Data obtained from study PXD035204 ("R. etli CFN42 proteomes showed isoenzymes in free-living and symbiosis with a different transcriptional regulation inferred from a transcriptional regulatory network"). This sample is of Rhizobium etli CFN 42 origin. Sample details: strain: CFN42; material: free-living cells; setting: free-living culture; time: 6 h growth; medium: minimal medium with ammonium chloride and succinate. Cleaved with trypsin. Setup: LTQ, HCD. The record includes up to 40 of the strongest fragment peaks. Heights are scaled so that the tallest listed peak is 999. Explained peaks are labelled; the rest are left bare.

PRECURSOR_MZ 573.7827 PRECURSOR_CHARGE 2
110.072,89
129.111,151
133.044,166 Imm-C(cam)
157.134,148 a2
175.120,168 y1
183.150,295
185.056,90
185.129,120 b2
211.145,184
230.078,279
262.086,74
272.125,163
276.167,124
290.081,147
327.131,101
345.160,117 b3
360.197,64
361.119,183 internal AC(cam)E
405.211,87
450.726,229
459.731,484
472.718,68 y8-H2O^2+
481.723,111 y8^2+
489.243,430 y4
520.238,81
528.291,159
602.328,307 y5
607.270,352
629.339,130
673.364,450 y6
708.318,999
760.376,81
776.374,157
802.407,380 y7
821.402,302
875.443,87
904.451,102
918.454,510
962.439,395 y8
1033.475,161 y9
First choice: LAC(cam)EALGQER, almost certain, 99%
Modified residues: carbamidomethylation on C3; Formula: C46H79N15O17S; Calculated mass: 1145.5499 Da; Precursor error: +0.8 ppm; Cleavages seen: 7 of 9; Protein match: tRNA-specific adenosine deaminase (codAch1, Q2KBZ1); Location: 52-61; Protein's organism: Rhizobium etli
Looks chimeric with: DNPLTSDETR, charge 2, m/z 574.27; its peaks: b2 at 230.08; y2 at 276.17; b3 at 327.13; y3 at 405.21; y4 at 520.24; y5 at 607.27; y6 at 708.32; y7 at 821.40; y8 at 918.45